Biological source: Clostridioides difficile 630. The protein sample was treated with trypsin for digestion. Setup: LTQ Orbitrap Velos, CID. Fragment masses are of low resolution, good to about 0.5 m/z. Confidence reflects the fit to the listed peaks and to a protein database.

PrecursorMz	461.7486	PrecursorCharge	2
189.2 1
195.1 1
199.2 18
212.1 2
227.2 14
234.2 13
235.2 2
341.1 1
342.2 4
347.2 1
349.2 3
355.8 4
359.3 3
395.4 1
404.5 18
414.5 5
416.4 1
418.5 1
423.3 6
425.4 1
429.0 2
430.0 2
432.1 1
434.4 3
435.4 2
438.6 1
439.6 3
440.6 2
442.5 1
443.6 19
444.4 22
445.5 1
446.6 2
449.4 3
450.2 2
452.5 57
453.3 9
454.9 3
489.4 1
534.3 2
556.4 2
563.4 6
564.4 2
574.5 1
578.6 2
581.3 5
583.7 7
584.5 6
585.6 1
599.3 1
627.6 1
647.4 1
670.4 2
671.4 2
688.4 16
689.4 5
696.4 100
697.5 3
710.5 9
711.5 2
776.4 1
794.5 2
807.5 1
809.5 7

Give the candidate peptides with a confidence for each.
IIDFSAEK
Estimated confidence: 0.99

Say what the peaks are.
- 199.2: a(2)
- 227.2: b(2)
- 342.2: b(3)
- 452.5: precursor-H2O++
- 563.4: y(5)-H2O
- 564.4: y(5)-H2O isotope
- 581.3: y(5)
- 696.4: y(6)
- 697.5: y(6) isotope
- 809.5: y(7)

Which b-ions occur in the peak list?
b2 and b3.

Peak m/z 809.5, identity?
m/z: 809.5 | Ion: y(7) | Description: the last 7 residues (IDFSAEK), charge 1+

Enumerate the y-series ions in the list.
y5, y6 and y7.